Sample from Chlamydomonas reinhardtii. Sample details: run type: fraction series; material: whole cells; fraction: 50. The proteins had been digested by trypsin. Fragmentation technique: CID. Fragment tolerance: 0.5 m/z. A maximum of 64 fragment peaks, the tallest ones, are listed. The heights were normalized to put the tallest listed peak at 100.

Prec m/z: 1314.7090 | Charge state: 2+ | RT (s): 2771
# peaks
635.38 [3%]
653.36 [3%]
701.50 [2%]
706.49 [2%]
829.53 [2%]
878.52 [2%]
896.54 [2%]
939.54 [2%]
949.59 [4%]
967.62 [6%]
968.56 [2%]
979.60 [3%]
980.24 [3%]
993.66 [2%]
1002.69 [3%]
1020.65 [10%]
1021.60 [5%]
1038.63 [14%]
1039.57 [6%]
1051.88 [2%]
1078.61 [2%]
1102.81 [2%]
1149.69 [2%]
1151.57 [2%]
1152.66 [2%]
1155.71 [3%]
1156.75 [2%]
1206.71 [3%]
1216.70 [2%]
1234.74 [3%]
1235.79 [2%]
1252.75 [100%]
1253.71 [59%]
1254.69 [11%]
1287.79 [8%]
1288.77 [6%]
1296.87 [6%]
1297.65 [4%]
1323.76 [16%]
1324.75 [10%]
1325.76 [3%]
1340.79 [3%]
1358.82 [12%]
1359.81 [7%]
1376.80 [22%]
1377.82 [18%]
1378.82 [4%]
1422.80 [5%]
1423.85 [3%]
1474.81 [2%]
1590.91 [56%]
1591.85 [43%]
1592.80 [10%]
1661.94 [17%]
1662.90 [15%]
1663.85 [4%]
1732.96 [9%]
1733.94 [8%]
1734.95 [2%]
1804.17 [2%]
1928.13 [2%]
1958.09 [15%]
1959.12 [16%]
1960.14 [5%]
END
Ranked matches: {"VAAALTGSPGAAAPAVAPPTQQGAALVDR": "90%"}
PTMs: none
Precursor mass error: +0.1 ppm
Explained intensity: 83%
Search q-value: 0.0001
Source protein: Uncharacterized protein (CHLRE_07g326100v5, A8IHS0)
Taxon: Chlamydomonas reinhardtii
Precursor neutral mass: 2627.403 Da
Fragment annotation:
653.36: b8-18
701.50: y7
829.53: y8
878.52: b11-18
896.54: b11
949.59: b12-18
967.62: b12
968.56: b12 iso1
979.60: y21^2+
1020.65: b13-18
1038.63: b13
1039.57: b13 iso1
1155.71: y11
1156.75: y11 iso1
1206.71: b15
1234.74: y12-18
1235.79: y12-18 iso1
1252.75: y12
1253.71: y12 iso1
1287.79: b16-18
1323.76: y13
1324.75: y13 iso1
1358.82: b17-18
1376.80: b17
1377.82: b17 iso1
1422.80: y14
1423.85: y14 iso1
1590.91: y16
1591.85: y16 iso1
1661.94: y17
1662.90: y17 iso1
1732.96: y18
1733.94: y18 iso1
1928.13: b22
1958.09: y21
1959.12: y21 iso1